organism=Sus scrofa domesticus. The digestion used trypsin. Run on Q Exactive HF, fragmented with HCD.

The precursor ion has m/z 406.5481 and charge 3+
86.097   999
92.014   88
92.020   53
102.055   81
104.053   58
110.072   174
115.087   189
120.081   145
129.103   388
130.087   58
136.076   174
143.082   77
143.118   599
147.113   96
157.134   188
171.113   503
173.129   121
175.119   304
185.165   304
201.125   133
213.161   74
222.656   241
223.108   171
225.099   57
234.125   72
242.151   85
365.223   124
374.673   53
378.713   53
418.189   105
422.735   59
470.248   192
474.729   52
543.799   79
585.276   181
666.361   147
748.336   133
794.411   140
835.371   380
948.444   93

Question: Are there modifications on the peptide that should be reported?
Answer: No.

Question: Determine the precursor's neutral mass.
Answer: The expression (m/z − 1.00728) × 3 evaluates to 1216.622 Da.

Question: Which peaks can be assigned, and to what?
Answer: 175.12 (y1+ +R) | 470.25 (y4+ +SHA) | 585.28 (y5+ +D) | 748.34 (y6+ +Y) | 374.67 (y6++) | 835.37 (y7+ +S) | 418.19 (y7++) | 474.73 (y8++ +L) | 171.11 (b2+ +VA) | 143.12 (a2+) | 173.13 (internal LS-CO) | 185.17 (internal VL-CO) | 201.13 (internal LS) | 213.16 (internal VL) | 225.10 (internal SH) | 86.10 (L/I immonium) | 110.07 (H immonium) | 136.08 (Y immonium)

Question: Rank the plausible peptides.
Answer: {"VAVLSYDSHAR": "99%"}

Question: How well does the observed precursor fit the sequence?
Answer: Computed m/z 406.5473, giving +2.0 ppm error.

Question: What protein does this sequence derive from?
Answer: Collagen type VI alpha 6 chain (COL6A6, A0A4X1UYQ5), residues 1798 to 1808 (not unique: other genes encoding it, 8).

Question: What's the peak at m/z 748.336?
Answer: Assignment for m/z 748.336: y6+, i.e. the last 6 residues (YDSHAR), charge 1+.

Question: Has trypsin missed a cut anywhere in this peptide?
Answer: There are none.